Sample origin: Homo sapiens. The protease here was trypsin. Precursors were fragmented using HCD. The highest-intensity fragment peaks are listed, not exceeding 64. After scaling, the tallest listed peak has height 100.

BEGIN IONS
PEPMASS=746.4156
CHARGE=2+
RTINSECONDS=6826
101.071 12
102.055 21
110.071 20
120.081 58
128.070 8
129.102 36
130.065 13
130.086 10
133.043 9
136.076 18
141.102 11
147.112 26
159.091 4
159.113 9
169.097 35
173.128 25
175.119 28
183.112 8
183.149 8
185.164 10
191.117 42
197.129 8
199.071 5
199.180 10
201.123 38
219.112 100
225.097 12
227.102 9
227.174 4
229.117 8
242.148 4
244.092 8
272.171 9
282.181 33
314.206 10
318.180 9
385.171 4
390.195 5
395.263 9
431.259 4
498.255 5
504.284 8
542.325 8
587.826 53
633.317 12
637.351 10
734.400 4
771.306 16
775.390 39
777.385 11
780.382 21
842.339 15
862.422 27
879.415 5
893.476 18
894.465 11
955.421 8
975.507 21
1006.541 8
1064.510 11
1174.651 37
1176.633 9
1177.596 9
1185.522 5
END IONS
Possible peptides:
1) AFVPAILFKDNEK (prob. 0.99)
PTMs: none
Precursor mass error: +2.2 ppm
Intensity explained: 47%
Stretches of unproven order: A1-F2, P4-A5, K9-D10, N11-E12
Peak labels: 219.112 -> b2 | 120.081 -> imm(F) | 587.826 -> y10^2 | 191.117 -> a2 | 1174.651 -> y10 | 129.102 -> y1-H2O | 282.181 -> internal-PAI | 147.112 -> y1 | 102.055 -> imm(E) | 780.382 -> y6 | 893.476 -> y7 | 633.317 -> y5 | 130.086 -> y1-NH3 | 637.351 -> y11^2 | 395.263 -> internal-PAIL | 318.180 -> b3 | 1006.541 -> y8 | 390.195 -> y3